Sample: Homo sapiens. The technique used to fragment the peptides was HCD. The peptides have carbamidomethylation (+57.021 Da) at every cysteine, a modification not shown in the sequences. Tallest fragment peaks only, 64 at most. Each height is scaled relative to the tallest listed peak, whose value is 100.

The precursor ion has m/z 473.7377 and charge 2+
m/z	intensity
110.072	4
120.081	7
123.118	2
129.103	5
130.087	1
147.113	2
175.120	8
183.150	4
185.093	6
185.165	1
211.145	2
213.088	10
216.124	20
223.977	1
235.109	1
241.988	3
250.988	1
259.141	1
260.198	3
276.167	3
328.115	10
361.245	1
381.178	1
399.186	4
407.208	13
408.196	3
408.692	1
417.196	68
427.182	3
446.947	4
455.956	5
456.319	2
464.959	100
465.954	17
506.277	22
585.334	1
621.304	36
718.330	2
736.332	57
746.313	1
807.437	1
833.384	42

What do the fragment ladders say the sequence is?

Precursor: m/z 473.7377; charge: 2+; neutral mass: 945.461 Da.

y series from the C-terminal end, starting value H2O + H+ (19.018):
y1 175.120: +156.102 = R
y2 276.167: +101.047 = T
y3 407.208: +131.041 = M
y4 506.277: +99.069 = V
y5 621.304: +115.027 = D
y6 736.332: +115.028 = D
y7 833.384: +97.052 = P
Remainder from the last y ion to MH+: 113.08 = L/I

Calculated mass 945.459 Da; matched peptide IPDDVMTR. Telling L from I takes more than these masses.

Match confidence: 0.99
Fragment matches:
175.120	y1 +R
276.167	y2 +T
407.208	y3 +M
506.277	y4 +V
621.304	y5 +D
736.332	y6 +D
833.384	y7 +P
417.196	y7++
211.145	b2 +IP
259.141	y2-NH3
183.150	a2
185.093	int(PD-CO)
213.088	int(PD)
328.115	int(PDD)
427.182	int(PDDV)